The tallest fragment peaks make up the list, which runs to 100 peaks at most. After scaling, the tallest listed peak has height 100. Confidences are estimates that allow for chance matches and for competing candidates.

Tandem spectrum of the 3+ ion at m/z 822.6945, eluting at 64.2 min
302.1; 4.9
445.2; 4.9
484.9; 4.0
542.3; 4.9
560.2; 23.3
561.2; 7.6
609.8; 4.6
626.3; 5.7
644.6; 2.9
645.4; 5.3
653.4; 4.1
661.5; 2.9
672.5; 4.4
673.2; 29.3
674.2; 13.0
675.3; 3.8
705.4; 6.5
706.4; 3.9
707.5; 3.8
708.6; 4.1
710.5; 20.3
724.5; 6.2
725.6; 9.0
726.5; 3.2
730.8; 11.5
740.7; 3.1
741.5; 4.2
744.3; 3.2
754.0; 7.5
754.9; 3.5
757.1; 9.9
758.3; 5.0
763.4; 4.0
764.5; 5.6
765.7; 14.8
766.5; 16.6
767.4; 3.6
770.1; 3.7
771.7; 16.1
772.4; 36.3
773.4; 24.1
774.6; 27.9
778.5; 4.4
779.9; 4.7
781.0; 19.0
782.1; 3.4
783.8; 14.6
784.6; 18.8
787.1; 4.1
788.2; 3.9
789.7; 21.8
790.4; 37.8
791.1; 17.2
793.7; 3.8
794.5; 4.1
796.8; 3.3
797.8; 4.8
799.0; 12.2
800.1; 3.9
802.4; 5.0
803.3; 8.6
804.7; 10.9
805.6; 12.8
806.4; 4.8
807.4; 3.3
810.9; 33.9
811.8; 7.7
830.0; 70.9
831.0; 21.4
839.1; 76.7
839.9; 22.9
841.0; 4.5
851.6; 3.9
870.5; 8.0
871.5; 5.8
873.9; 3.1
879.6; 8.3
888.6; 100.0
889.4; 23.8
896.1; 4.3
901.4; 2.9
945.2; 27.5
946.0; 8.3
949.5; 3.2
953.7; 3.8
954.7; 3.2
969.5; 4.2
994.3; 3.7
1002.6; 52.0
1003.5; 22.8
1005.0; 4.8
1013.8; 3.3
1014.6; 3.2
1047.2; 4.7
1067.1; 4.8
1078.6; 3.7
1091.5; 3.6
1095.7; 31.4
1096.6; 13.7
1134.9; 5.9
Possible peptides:
1. EFGEDLVEQNSSYVQDS[Phospho]PSKK (85%)
2. EFGEDLVEQNSSYVQDSPS[Phospho]KK (15%)
These differ only in where the modification sits.
Elemental formula: C102H157N26O43P
Explained intensity: 45%
From protein: mRNA cap guanine-N(7) methyltransferase (Rnmt, Q9D0L8)
Residues the ladder does not order: E1-F2, G3-E4, N10-D16, S17-K21
Assigned peaks under the best match:
  560.2 b5-H2O or y15-H3PO4(3+)
  626.3 y5
  673.2 b6-H2O
  674.2 b6-H2O M+1
  710.5 y12(2+)
  725.6 y13-H3PO4(2+)
  730.8 y19(3+)
  772.4 b7-H2O
  774.6 y13(2+)
  830.0 y14-H2O(2+)
  839.1 y14(2+)
  870.5 y8-H3PO4
  879.6 y15-H2O(2+)
  888.6 y15(2+)
  945.2 y16(2+)
  1002.6 y17(2+)
  1095.7 y19(2+)

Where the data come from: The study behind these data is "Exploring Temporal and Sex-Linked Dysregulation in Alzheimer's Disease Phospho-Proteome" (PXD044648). The sample comes from Mus musculus. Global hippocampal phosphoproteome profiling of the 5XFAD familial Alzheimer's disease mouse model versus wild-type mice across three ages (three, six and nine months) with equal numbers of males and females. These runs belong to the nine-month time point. Sample conditions: material: hippocampus; time: 9 months of age; extract: TiO2-enriched phosphopeptides. Digested with trypsin. Which instrument and fragmentation? LTQ Orbitrap Elite and CID. Fragment tolerance: 0.5 m/z.